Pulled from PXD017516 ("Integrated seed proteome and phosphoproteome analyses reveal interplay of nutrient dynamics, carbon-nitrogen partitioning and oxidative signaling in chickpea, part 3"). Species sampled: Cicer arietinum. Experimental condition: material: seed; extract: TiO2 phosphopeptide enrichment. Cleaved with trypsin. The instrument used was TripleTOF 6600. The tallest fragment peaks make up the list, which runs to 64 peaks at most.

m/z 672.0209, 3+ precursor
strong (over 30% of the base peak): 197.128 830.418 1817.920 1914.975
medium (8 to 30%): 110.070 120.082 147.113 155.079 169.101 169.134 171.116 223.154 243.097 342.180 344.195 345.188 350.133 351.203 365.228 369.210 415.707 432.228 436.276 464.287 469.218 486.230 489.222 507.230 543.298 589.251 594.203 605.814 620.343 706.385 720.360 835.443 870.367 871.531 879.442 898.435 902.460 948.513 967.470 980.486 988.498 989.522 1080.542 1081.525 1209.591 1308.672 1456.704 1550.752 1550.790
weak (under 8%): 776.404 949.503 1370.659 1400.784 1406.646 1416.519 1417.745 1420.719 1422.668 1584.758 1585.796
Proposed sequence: VPPAVNQVELHPGWQQSK
Match confidence: 99%
Other candidates: -
Precursor error: -1.2 ppm | Intensity explained: 50% | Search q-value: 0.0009 | Stretches of unproven order: P3-V5, N6-Q7, P12-S17
What each peak is: 147.11: y1 | 830.42: y7 | 415.71: y7++ | 967.47: y8 | 1080.54: y9 | 1209.59: y10 | 1308.67: y11 | 1550.75: y13 | 1817.92: y16 | 1914.98: y17 | 197.13: b2 | 464.29: b5 | 706.39: b7 | 344.20: y3-H2O | 169.13: a2 | 155.08: internal PG | 469.22: internal PGWQ | 110.07: imm(H)